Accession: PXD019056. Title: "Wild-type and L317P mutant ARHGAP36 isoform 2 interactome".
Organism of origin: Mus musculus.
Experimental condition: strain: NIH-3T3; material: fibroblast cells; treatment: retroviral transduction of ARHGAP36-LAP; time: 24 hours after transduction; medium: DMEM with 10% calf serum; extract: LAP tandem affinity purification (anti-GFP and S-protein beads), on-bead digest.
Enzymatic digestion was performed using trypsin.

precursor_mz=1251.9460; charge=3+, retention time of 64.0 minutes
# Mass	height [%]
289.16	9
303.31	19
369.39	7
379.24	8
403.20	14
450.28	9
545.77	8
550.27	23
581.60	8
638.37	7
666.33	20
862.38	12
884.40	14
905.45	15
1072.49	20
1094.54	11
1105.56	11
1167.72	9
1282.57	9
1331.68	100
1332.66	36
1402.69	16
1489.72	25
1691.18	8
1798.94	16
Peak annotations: y2 +NR 289.16, y3 +N 403.20, y4 +F 550.27, y7 +QNL 905.45, y9 +SL 1105.56, y11 +PE 1331.68, y11²⁺ 666.33, y12 +A 1402.69, y13 +S 1489.72, y16 +PVL 1798.94, b8 862.38, b10 +PL 1072.49, y24-H2O²⁺ 1332.66
Best match: QMLESSGEPLPLSDQDVEPVLSAPESLQNLFNNR
Estimated confidence: 90%
Elemental formula: C161H257N43O58S
Theoretical neutral mass: 3752.8203 Da
Mass error: -1.1 ppm
Explained intensity: 73%
Order not shown by the fragments: Q1-E8, P9-L10, P11-E18, P19-L21, P24-E25, S26-L27, Q28-L30, N33-R34